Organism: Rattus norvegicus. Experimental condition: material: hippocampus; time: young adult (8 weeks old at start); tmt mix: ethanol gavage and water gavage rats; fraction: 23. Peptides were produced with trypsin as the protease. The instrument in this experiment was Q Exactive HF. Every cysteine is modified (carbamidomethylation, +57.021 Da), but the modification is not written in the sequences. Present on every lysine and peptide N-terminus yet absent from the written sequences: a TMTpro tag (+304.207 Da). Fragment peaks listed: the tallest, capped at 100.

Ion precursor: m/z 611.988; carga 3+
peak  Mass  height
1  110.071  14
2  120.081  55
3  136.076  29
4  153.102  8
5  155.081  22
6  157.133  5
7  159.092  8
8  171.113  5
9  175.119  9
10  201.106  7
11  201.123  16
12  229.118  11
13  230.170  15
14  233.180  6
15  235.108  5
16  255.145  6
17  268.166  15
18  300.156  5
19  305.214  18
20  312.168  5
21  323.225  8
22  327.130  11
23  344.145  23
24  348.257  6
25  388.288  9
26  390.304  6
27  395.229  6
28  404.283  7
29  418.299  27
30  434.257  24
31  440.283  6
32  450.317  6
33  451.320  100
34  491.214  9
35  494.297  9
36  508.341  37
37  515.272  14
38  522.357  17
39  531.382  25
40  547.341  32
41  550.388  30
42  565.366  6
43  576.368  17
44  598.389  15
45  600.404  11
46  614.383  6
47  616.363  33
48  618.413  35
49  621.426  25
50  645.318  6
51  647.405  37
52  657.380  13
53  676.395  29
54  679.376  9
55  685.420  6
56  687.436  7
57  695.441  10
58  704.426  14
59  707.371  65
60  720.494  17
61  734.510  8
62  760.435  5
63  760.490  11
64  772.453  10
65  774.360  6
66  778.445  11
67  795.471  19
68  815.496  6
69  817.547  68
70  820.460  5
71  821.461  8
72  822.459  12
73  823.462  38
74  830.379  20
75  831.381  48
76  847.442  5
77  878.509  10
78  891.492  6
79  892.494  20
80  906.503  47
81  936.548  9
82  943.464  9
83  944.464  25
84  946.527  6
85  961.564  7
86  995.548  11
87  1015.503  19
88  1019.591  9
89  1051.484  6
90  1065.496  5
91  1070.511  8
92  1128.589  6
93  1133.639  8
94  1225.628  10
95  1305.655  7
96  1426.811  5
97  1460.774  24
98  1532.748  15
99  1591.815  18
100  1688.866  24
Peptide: ELCLALGEEWGPR, 90%
Modified residues: only the fixed ones; Calculated monoisotopic mass: 1832.9416 Da; Share of listed intensity explained: 14%; Backbone bonds with an ion: 8 of 12; Order taken from the database: G7-E9, W10-P12
Annotated peaks: 159.092 is imm. W; 175.119 is y1; 255.145 is y2-17; 305.214 is cleaved tag; 312.168 is y3-17; 434.257 is b1; 515.272 is y4; 547.341 is b2; 679.376 is a3; 707.371 is b3; 820.460 is b4; 830.379 is y7; 891.492 is b5; 943.464 is y8